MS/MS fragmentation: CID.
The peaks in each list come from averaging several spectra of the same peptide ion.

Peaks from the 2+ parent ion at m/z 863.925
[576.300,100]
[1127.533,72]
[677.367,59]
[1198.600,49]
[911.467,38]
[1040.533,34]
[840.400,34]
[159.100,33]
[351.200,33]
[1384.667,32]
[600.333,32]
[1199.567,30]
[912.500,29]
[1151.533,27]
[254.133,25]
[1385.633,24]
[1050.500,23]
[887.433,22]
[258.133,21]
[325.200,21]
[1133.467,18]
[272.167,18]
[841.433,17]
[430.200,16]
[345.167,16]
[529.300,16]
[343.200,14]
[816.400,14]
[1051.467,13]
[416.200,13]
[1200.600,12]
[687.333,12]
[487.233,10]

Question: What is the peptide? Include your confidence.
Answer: LASAWASEAYTPQGFK
Probability correct: 0.99

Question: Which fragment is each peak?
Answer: {"576.300": "y5", "1127.533": "y10", "677.367": "y6", "1198.600": "y11", "911.467": "y8", "1040.533": "y9", "840.400": "y7", "351.200": "y3", "1384.667": "y12", "600.333": "b6", "1151.533": "b11", "1050.500": "b10", "887.433": "b9", "325.200": "b4-H2O", "272.167": "b3", "529.300": "b5", "343.200": "b4", "816.400": "b8", "416.200": "ASAW internal", "687.333": "b7"}

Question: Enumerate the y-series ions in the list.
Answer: y3, y5, y6, y7, y8, y9, y10, y11 and y12.

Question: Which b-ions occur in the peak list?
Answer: b3, b4, b5, b6, b7, b8, b9, b10 and b11.